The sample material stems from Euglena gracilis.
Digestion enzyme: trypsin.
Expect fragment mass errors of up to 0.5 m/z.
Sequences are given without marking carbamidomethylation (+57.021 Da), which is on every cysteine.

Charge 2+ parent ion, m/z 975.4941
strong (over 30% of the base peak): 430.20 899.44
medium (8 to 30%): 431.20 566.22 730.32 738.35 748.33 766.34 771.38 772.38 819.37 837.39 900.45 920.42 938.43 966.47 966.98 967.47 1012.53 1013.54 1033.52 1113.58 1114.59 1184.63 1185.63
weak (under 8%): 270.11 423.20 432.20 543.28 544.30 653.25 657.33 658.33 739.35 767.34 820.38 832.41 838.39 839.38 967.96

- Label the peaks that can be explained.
  y4 430.20; y5 543.28; y6 657.33; y7 771.38; y8 899.44; y9 1012.53; y10 1113.58; y11 1184.63; y15 2+ 832.41; b5 566.22; b6 653.25; b7 766.34; b8 837.39; b9 938.43; b3-H2O 270.11; b7-H2O 748.33; b8-H2O 819.37; b9-H2O 920.42; b10-H2O 1033.52; a4 423.20; a7 738.35; p-H2O 2+ 966.47; p-NH3 2+ 967.47; y4 13C 431.20; y7 13C 772.38; b8 13C 838.39; y8 13C 900.45; y9 13C 1013.54; y10 13C 1114.59; y11 13C 1185.63

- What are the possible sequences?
  SSIYDSLATLQNNLPGEK, probability 99%

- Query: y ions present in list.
  y4, y5, y6, y7, y8, y9, y10, y11 and y15.

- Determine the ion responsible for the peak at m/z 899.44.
  The ion at m/z 899.44 is y8, corresponding to the last 8 residues (QNNLPGEK), charge 1+.

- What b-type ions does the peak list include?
  b5, b6, b7, b8 and b9.

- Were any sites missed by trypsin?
  Missed sites: 0.